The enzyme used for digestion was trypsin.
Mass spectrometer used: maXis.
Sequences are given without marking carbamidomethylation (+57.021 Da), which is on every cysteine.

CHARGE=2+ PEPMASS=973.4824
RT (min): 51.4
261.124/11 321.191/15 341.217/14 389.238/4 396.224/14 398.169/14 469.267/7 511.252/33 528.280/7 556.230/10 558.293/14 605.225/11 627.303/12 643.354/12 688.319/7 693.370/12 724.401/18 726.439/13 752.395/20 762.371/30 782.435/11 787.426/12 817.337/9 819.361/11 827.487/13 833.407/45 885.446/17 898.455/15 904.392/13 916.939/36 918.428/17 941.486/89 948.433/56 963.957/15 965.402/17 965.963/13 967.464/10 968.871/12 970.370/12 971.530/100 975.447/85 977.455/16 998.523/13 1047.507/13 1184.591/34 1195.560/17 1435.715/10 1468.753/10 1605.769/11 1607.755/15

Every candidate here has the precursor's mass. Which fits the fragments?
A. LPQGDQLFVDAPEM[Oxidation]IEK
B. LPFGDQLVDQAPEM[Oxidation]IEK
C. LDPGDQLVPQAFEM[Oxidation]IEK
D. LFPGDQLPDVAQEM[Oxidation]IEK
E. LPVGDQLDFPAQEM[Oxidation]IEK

Option: A; peptide: LPQGDQLFVDAPEM[Oxidation]IEK.

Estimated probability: 99%
Fragment matches: b3-H2O 321.19; y3 389.24; b4 396.22; int PQGD 398.17; b5 511.25; a7 724.40; b7 752.40; y6 762.37; y7 833.41; y16(2+) 916.94; prec-CH4SO(2+) 941.49; y8 948.43; b9 998.52; y9 1047.51; b11 1184.59; y12 1435.72; y14 1607.76